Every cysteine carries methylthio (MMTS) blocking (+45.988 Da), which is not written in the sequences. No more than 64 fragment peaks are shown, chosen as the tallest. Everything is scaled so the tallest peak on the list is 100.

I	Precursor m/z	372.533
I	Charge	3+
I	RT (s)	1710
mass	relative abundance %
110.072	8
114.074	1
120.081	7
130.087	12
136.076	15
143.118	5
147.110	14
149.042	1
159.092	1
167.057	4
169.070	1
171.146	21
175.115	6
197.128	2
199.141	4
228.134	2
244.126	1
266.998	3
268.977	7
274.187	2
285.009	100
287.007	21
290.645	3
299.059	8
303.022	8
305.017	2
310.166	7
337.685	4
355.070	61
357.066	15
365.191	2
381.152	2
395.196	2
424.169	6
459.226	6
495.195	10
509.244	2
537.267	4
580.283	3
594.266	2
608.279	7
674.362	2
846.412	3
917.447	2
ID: VVAGDHNIYK
Reliability: confident
Formula: C50H78N14O15 | Calculated mass: 1114.5771 Da | Share of listed intensity explained: 18% | Cleavages seen: 5 of 9 | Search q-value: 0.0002 | Source protein: pancreatic elastase (CELA1, A0A1D5PGJ4) | Taxon: Gallus gallus
Fragment annotation: 147.110 y1, 674.362 y5, 337.685 y5²⁺, 395.196 y6²⁺, 846.412 y7, 917.447 y8, 459.226 y8²⁺, 199.141 b2, 130.087 y1-NH3, 110.072 imm. H, 136.076 imm. Y

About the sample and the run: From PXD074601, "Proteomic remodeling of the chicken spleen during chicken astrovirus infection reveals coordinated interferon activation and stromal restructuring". This sample is of Gallus gallus origin. Spleen homogenized in SDS buffer, FASP digestion with trypsin/LysC after TCEP reduction and MMTS alkylation; nanoAcquity UPLC RP-18 160 min gradient, Q Exactive, data-dependent top-12 MS/MS, label-free quantification. The protease used was trypsin. Mass spectrometer: Q Exactive.